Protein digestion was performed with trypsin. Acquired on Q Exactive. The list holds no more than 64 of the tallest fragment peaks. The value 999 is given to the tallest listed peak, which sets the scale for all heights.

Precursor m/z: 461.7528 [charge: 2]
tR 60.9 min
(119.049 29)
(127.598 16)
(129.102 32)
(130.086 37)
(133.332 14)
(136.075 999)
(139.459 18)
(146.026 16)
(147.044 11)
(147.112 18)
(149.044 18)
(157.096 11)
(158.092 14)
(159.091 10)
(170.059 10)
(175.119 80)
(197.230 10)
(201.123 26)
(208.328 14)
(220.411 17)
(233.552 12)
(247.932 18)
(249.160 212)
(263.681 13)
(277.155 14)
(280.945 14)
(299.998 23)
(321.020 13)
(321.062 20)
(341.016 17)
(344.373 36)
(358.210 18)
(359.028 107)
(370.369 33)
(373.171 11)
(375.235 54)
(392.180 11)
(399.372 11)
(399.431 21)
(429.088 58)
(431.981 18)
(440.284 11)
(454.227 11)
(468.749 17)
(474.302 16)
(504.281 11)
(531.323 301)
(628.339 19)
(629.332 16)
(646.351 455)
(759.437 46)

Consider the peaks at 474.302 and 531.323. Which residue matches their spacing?
The gap equals 57.021 and corresponds to glycine (G), which has a residue mass of 57.021.

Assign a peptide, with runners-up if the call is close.
YLDGVTVR
How sure: near certain

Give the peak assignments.
immonium Y = 136.075, y6 = 646.351, y5 = 531.323, a2 = 249.160, y1 = 175.119, y3 = 375.235, y7 = 759.437, int. GV-CO = 129.102, int. VT = 201.123, y6-H2O = 628.339, y3-NH3 = 358.210, y4 = 474.302, y6-NH3 = 629.332, b2 = 277.155, y1-NH3 = 158.092, int. DGVT = 373.171, b3 = 392.180, int. GV = 157.096